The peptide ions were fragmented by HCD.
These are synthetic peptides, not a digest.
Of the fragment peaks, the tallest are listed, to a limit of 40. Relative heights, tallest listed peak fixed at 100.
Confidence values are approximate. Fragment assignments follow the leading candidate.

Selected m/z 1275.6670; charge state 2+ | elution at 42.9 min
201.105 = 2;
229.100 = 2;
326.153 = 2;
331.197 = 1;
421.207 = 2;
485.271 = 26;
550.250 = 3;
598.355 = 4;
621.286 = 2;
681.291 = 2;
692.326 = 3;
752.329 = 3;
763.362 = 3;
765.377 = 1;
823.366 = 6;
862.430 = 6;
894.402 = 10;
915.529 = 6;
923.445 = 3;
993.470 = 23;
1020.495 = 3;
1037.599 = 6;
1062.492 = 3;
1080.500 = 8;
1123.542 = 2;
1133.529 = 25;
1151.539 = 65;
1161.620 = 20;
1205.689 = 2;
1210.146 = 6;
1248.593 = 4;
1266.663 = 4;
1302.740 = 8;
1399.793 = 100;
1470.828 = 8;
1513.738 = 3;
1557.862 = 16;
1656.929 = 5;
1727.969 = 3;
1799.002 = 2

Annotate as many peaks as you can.
- 331.197: y(3)
- 485.271: y(5)
- 598.355: y(6)
- 1037.599: y(11)
- 1205.689: y(13)
- 1302.740: y(14)
- 1399.793: y(15)
- 1470.828: y(16)
- 1557.862: y(17)
- 1656.929: y(18)
- 1727.969: y(19)
- 1799.002: y(20)
- 1161.620: y(25) 2+
- 1210.146: y(26) 2+
- 229.100: b(2)
- 326.153: b(3)
- 681.291: b(6)
- 752.329: b(7)
- 823.366: b(8)
- 894.402: b(9)
- 993.470: b(10)
- 1080.500: b(11)
- 1151.539: b(12)
- 1248.593: b(13)
- 1513.738: b(16)
- 1062.492: b(11)-H2O
- 1133.529: b(12)-H2O
- 201.105: a(2)
- 1123.542: a(12)
- 1266.663: parent-H2O 2+
- 421.207: internal PPPE
- 550.250: internal PPPEE
- 621.286: internal PPPEEA

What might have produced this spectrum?
MPPPEEAAAVSAPPPAPAGTLLPGPSK
Est. probability: 0.99

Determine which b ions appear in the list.
b2, b3, b6, b7, b8, b9, b10, b11, b12, b13 and b16.

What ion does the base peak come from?
m/z 1399.793 represents y(15), namely the last 15 residues (PPPAPAGTLLPGPSK), charge 1+.

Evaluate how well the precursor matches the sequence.
Since the calculated m/z is 1275.6673, the error works out to -0.2 ppm.